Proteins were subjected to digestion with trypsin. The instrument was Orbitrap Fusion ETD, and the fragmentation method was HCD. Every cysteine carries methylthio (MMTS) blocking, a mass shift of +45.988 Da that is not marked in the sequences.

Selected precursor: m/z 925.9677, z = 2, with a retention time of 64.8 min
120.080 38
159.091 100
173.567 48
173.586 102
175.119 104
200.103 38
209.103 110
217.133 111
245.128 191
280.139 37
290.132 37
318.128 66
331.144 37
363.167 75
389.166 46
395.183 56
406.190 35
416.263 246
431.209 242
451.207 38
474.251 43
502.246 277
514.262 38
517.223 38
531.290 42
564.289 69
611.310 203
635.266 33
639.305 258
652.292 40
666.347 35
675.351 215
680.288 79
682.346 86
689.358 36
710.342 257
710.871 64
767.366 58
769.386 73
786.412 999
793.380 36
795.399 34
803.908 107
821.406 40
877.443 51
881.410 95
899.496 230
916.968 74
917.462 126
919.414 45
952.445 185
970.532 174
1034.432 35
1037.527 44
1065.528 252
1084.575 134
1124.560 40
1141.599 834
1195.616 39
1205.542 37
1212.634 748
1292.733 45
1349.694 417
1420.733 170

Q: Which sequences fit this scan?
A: PFWAHAGNAIPSADQIR, confident

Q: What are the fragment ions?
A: 120.08 (Imm-F), 159.09 (Imm-W), 175.12 (y1), 209.10 (AH internal), 217.13 (a2), 245.13 (b2), 280.14 (AHA internal), 395.18 (WAH internal), 416.26 (y3), 431.21 (b3), 474.25 (a4), 502.25 (b4), 514.26 (y4-NH3), 531.29 (y4), 611.31 (a5), 639.31 (b5), 666.35 (y13-H2O(2+)), 675.35 (y13(2+)), 682.35 (a6), 689.36 (y6), 710.34 (b6), 710.87 (y14(2+)), 767.37 (b7), 769.39 (y7-NH3), 786.41 (y7), 795.40 (y15-NH3(2+)), 803.91 (y15(2+)), 877.44 (y16(2+)), 881.41 (b8), 899.50 (y8), 916.97 (parent-H2O(2+)), 917.46 (parent-NH3(2+)), 952.45 (b9), 970.53 (y9), 1037.53 (a10), 1065.53 (b10), 1084.58 (y10), 1141.60 (y11), 1195.62 (y12-NH3), 1212.63 (y12), 1349.69 (y13), 1420.73 (y14)